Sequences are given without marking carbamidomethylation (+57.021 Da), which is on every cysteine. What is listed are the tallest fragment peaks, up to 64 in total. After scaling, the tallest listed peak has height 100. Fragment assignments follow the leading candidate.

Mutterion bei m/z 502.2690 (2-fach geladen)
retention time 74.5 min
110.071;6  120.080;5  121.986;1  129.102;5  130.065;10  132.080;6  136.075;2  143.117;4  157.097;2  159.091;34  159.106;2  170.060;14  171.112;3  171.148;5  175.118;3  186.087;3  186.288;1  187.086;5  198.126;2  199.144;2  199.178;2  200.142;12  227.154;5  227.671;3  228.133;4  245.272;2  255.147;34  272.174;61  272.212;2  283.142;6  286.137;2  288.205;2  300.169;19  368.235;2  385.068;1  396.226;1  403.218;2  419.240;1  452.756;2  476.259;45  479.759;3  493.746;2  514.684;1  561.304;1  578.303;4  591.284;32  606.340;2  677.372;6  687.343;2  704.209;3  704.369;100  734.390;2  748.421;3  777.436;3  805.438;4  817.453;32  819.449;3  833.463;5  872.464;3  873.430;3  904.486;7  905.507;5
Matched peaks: 175.118 = y1 | 272.174 = y2 | 419.240 = y3 | 476.259 = y4 | 591.284 = y5 | 704.369 = y6 | 817.453 = y7 | 300.169 = b2 | 255.147 = y2-NH3 | 687.343 = y6-NH3 | 286.137 = int(LDG) | 120.080 = F immonium | 159.091 = W immonium
Top hit: WLLDGFPR
Match probability: 0.99
Modified residues: none | Chemical formula: C49H70N12O11 | Calculated mass: 1002.5287 Da | Backbone bonds with an ion: 7 of 7 | Cleavage: one end was not made by the enzyme | Residues whose order the peaks leave open: none

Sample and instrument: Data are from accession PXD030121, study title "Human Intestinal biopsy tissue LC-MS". The sample was taken from Homo sapiens. Recorded for this sample: material: colon biopsy tissue; clinical group: severe ulcerative colitis; treatment: none (no infliximab history). enzyme=trypsin. Peptides were fragmented with HCD and the spectra were recorded on Orbitrap Exploris 480.